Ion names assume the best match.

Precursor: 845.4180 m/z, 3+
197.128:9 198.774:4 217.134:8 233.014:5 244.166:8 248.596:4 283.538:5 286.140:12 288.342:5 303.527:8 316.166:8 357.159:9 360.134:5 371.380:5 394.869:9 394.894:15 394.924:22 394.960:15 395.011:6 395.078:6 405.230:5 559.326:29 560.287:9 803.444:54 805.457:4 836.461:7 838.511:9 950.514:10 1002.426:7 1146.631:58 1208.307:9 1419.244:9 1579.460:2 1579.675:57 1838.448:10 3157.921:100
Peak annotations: 244.17 y2, 316.17 internal FPA, 357.16 internal C[Carbamidomethyl]PV, 559.33 y5, 560.29 internal PFPAF, 803.44 y7, 950.51 y8, 1002.43 b10, 1146.63 y10
Candidate: AMEEAGNLDAIIC[Carbamidomethyl]PVFPFPAFPK
Posterior probability: 0.90
Modifications: carbamidomethylation on C13 | Share of listed intensity explained: 35% | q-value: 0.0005 | Precursor neutral mass: 2533.232 Da | Order not fixed by the main ion series: A1-A10, I11-C13, P14-V15, P17-F18, P19-F21, P22-K23

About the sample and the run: Sample origin: Schistosoma mansoni. Recorded for this sample: material: esophageal fragment; time: adult, 45 days after mouse infection. The peptides come from proteins digested with trypsin.